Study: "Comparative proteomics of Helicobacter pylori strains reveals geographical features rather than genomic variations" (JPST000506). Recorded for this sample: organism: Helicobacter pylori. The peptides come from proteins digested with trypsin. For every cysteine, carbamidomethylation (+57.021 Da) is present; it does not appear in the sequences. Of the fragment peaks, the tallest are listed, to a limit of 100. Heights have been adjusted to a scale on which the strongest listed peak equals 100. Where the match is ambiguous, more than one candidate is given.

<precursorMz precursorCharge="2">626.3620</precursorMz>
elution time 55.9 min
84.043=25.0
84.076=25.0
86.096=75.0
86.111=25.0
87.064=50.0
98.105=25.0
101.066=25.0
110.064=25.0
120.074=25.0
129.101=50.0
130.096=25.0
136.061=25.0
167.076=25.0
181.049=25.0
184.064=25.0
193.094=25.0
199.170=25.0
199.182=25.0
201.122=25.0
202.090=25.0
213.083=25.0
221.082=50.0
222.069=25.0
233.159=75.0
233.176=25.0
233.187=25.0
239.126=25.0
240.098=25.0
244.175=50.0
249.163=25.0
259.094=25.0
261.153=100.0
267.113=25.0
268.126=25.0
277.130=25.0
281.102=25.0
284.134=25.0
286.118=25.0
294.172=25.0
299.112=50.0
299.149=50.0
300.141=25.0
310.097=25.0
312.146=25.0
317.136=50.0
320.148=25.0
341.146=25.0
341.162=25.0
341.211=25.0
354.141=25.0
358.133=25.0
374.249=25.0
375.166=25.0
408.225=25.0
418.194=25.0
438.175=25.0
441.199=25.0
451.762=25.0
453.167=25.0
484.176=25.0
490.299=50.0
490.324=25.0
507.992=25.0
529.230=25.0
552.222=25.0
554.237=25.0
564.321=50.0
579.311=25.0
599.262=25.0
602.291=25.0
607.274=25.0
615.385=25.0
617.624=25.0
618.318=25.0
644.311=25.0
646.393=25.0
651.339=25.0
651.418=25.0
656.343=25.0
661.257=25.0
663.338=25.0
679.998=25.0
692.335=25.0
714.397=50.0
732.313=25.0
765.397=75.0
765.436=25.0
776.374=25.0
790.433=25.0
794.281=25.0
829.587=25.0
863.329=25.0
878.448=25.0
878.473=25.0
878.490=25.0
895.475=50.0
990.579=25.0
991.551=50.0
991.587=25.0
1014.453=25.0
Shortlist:
1) IFLINSGVNFK 90%
PTMs: none; Precursor error: +5.7 ppm; Bond coverage: 6 of 10; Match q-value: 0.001; Neutral mass: 1250.709 Da
Peak annotations: 86.10 Imm-L/I, 129.10 y1-H2O, 374.25 b3, 408.23 y3, 564.32 y5, 651.34 y6, 765.40 y7, 878.47 y8, 991.55 y9